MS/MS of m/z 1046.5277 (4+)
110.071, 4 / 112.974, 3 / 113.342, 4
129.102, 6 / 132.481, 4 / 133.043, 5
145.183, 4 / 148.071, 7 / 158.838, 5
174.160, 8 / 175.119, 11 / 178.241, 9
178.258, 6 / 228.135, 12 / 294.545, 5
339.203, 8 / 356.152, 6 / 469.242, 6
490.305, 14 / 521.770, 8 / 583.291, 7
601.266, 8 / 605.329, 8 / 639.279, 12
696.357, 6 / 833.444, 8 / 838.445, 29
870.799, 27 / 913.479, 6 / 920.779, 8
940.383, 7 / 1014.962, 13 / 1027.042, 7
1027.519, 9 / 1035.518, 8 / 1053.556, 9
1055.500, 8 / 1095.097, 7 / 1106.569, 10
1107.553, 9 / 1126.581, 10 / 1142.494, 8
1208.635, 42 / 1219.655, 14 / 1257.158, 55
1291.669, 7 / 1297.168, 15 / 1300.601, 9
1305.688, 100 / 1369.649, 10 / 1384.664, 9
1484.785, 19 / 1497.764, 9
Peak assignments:
y1	175.119
y4	490.305
y5	605.329
y7	833.444
y9	1035.518
y10	1106.569
y11	1219.655
y14	1484.785
y20^2	1053.556
y23^2	1208.635
y24^2	1257.158
y24^3	838.445
y25^2	1305.688
y25^3	870.799
b2	228.135
b5	469.242
b6	583.291
b13	1300.601
y25-17^2	1297.168
immonium H	110.071
immonium C(cam)	133.043
Top hit: LNPGSNPADSFTVC(cam)IPPPNVTGNLHVGHALATTVEDTITR
ID confidence: very likely
Formula: C181H288N52O60S | Calculated monoisotopic mass: 4182.0804 Da | Bonds covered: 16 of 39 | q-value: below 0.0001 | From protein: Valine--tRNA ligase (glp-4, Q9U1Q4) | Protein's organism: Caenorhabditis elegans | Stretches of unproven order: L1-N2, P3-S5, P7-V13, C14-I15, P18-V20, T21-V26, G27-A29, V34-E35, T37-T39

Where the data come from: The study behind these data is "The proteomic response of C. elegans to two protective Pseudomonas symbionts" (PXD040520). Sample from Caenorhabditis elegans. Digestion enzyme: trypsin. Spectra from Orbitrap Fusion Lumos, fragmentation method HCD.